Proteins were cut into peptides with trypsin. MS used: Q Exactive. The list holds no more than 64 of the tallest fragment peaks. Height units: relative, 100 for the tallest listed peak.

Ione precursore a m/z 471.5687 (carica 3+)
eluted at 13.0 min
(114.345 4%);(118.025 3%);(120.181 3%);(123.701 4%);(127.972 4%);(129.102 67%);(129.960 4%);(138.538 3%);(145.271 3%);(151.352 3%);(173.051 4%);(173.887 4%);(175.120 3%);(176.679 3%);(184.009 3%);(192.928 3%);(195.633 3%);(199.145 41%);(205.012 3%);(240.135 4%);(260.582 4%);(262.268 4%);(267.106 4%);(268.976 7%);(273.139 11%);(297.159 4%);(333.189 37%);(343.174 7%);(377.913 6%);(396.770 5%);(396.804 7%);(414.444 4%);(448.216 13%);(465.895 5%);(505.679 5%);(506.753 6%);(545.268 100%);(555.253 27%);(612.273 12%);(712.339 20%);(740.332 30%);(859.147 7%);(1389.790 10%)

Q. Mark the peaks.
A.
- 175.120: y1
- 273.139: y5^2
- 333.189: y3
- 343.174: b3
- 448.216: y4
- 465.895: precursor-NH3^3
- 545.268: y5
- 555.253: b5
- 612.273: b6
- 712.339: a7
- 740.332: b7

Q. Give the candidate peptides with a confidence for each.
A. DRAPDGQKPDGTR (prob. 99%)

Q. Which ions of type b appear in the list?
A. b3, b5, b6 and b7.

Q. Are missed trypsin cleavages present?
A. Yes, 1: after R2.

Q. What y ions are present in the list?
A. y1, y3, y4 and y5.